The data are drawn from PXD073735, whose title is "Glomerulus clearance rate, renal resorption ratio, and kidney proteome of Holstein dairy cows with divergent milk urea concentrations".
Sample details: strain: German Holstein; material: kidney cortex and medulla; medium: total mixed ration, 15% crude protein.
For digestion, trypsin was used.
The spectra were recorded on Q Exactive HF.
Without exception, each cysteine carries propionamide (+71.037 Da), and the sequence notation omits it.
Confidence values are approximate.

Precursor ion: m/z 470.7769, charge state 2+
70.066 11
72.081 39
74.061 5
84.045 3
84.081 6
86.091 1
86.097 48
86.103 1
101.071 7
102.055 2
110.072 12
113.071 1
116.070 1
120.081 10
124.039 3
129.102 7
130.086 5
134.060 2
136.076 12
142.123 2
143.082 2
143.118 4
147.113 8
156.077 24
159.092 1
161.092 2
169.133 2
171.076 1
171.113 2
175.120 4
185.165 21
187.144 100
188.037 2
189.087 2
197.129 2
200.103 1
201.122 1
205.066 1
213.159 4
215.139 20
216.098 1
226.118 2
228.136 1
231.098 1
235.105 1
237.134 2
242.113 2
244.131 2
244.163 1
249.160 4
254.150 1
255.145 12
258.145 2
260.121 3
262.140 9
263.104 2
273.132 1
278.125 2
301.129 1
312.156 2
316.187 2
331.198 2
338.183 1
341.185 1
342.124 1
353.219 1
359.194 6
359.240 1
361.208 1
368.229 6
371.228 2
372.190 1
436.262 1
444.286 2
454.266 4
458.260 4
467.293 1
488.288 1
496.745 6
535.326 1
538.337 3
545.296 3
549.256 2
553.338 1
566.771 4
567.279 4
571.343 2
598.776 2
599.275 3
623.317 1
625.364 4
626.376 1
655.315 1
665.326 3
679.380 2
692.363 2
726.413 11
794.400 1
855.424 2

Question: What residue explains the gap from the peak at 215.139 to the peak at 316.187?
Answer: That is a gap of 101.048, so it matches threonine (T) (residue mass 101.048).

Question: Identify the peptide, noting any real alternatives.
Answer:
1) TITSAVLVH, probability 99%

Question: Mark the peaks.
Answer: 72.081 [imm(V)] | 74.061 [a1] | 86.097 [imm(L/I)] | 110.072 [imm(H)] | 143.118 [internal-AV-CO] | 156.077 [y1] | 161.092 [internal-TS-CO] | 171.076 [internal-TS-H2O] | 171.113 [internal-AV] | 185.165 [internal-VL-CO] | 187.144 [a2] | 189.087 [internal-TS] | 197.129 [b2-H2O] | 213.159 [internal-VL] | 215.139 [b2] | 237.134 [y2-H2O] | 255.145 [y2] | 258.145 [internal-SAV] | 316.187 [b3] | 359.194 [internal-TSAV] | 368.229 [y3] | 371.228 [internal-SAVL] | 467.293 [y4] | 538.337 [y5] | 625.364 [y6] | 726.413 [y7]

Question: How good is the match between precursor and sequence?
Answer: Calculated m/z 470.7767 implies an error of +0.3 ppm.

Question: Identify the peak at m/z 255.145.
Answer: That's y2 at m/z 255.145, in other words the last 2 residues (VH), charge 1+.

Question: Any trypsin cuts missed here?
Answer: There are none.